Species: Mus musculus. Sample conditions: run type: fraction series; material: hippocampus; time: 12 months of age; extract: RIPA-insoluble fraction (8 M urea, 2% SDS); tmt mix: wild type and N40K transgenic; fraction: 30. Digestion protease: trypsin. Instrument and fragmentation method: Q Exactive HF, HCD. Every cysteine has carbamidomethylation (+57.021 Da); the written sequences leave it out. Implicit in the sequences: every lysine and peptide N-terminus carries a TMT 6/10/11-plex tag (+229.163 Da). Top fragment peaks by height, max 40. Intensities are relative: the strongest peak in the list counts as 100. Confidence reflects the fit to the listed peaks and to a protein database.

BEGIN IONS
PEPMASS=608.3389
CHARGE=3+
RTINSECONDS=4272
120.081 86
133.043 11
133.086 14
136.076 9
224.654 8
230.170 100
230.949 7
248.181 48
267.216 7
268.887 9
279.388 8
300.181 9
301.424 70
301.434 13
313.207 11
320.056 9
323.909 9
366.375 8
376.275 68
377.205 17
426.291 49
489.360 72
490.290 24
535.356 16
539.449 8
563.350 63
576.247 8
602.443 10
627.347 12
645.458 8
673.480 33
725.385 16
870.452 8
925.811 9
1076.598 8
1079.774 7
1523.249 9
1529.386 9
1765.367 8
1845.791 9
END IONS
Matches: {"M[Oxidation]IHFCSEALLK": "99%"}
PTMs: oxidation on M1
Elemental formula: C76[13C]8H137N17[15N]2O21S2
Monoisotopic mass: 1821.9887 Da
Intensity explained: 61%
From protein: E3 ubiquitin-protein ligase HECTD1 (Hectd1, Q69ZR2)
Taxon: Mus musculus
Order taken from the database: F4-E7
Labelled peaks: 376.28 y1 | 489.36 y2 | 602.44 y3 | 673.48 y4 | 377.21 b1 | 490.29 b2 | 627.35 b3 | 426.29 b2-CH4SO | 563.35 b3-CH4SO | 870.45 b5-CH4SO | 120.08 immonium F | 133.04 immonium C(cam) | 230.17 cleaved tag